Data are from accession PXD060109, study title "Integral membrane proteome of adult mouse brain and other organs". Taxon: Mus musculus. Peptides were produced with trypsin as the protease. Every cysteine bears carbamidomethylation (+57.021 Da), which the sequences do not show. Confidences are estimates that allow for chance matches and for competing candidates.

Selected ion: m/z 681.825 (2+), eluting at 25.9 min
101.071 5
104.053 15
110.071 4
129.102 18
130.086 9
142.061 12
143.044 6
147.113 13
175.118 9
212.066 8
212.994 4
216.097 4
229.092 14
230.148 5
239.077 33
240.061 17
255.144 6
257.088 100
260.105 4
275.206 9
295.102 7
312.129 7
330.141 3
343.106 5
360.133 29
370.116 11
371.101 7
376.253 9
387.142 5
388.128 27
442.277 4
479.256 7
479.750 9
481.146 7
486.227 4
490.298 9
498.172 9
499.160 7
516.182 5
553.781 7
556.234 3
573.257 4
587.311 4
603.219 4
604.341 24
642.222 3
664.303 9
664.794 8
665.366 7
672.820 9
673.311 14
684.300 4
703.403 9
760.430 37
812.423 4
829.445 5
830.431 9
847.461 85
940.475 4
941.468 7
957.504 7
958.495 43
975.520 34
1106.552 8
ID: [+27.9949]-NNMQSGVNNTKK [0.65]
Explained peaks:
mz,ion
101.071,Q immonium
104.053,M immonium
129.102,y1-H2O
130.086,y1-NH3
143.044,b1
147.113,y1
216.097,QS internal
229.092,a2
230.148,TK internal
239.077,b2-H2O
240.061,b2-NH3
257.088,b2
260.105,MQ internal
275.206,y2
312.129,NNT-H2O internal
330.141,NNT internal
360.133,a3
370.116,b3-H2O
371.101,b3-NH3
376.253,y3
388.128,b3
479.256,y9-H2O 2+
479.750,y9-NH3 2+
490.298,y4
498.172,b4-H2O
499.160,b4-NH3
516.182,b4
553.781,y10 2+
587.311,y5-NH3
603.219,b5
604.341,y5
642.222,b6-H2O
672.820,precursor-H2O 2+
673.311,precursor-NH3 2+
703.403,y6
760.430,y7
829.445,y8-H2O
830.431,y8-NH3
847.461,y8
957.504,y9-H2O
958.495,y9-NH3
975.520,y9
1106.552,y10